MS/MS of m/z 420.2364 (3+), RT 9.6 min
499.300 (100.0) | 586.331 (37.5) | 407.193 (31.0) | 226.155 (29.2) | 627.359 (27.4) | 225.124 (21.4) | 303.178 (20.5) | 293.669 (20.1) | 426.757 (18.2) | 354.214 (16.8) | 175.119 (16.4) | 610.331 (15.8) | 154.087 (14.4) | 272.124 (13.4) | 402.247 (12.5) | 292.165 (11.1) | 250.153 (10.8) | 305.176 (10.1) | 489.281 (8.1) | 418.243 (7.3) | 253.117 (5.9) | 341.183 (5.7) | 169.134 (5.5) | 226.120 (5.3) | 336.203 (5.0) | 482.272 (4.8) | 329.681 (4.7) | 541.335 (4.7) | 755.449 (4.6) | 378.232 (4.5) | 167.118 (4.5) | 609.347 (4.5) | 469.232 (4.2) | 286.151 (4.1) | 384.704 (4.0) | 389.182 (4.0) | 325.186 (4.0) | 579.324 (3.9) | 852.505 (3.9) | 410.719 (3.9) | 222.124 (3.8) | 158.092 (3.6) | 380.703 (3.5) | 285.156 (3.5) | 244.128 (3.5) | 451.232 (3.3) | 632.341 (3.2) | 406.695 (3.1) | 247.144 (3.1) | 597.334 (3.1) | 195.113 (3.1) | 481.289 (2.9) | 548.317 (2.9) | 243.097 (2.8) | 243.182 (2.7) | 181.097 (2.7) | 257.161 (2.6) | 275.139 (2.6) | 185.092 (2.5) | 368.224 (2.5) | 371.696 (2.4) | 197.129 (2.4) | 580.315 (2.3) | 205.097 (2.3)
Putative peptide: YKDPKQPVGAR (prob. 0.99)
Modified residues: none
Error: +3.5 ppm
Bond coverage: 9 of 10
Matched peaks: y1-NH3+ 158.092 | int PV-CO 169.134 | y1+ 175.119 | int PV 197.129 | int QP 226.120 | int PK 226.155 | int KD 244.128 | y5++ 250.153 | int KQ 257.161 | b2-NH3+ 275.139 | y3-NH3+ 286.151 | b2+ 292.165 | y3+ 303.178 | int QPV 325.186 | int KDP 341.183 | int PKQ 354.214 | b6-H2O++ 371.696 | y7++ 378.232 | b6++ 380.703 | b3-H2O+ 389.182 | y4+ 402.247 | b3+ 407.193 | y8-NH3++ 418.243 | y8++ 426.757 | y5-NH3+ 482.272 | y5+ 499.300 | y10++ 548.317 | y6-NH3+ 610.331 | y6+ 627.359 | b5+ 632.341 | y7+ 755.449 | y8+ 852.505

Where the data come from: Origin (species): Nicotiana benthamiana. The peptides come from proteins digested with trypsin. Mass spectrometer: Q Exactive. Fragmentation method: HCD.